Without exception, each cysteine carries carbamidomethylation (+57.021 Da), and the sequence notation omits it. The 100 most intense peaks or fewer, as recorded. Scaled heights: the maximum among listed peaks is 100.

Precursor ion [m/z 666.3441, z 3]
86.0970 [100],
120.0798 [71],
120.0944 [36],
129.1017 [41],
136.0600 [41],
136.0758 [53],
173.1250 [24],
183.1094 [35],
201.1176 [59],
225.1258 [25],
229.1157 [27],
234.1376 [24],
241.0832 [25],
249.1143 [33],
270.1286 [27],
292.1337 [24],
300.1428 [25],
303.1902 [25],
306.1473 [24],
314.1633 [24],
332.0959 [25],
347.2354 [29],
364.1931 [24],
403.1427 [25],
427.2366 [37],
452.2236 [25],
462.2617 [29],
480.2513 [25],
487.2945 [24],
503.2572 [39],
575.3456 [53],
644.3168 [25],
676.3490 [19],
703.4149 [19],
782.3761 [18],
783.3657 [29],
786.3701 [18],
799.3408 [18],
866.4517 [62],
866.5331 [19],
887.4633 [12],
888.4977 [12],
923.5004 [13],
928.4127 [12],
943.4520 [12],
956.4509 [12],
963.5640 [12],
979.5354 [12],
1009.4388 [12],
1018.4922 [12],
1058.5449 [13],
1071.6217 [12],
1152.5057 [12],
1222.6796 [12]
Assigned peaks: y3 (347.2354), y4 (462.2617), y5 (575.3456), y6 (703.4149), y7 (866.4517), y8 (979.5354), b10 (1018.4922), y1-18 (129.1017), b8-18 (782.3761), b8-17 (783.3657), immonium L/I (86.0970), immonium F (120.0798), immonium Y (136.0758)
ID: QVATDDIGFAIYQLDLSK (highly likely)
Modifications: none | Molecular formula: C90H141N21O30 | Calculated monoisotopic mass: 1996.0153 Da | Share of listed intensity explained: 36% | Backbone bonds with an ion: 6 of 17

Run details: Sample species: Klebsiella pneumoniae. Bacterial proteins digested, phosphopeptides enriched, analysed by LC-MS/MS on a TripleTOF 5600. The sample: extract: phosphopeptide enrichment. The protease used was trypsin. What were the spectra measured on? TripleTOF 5600.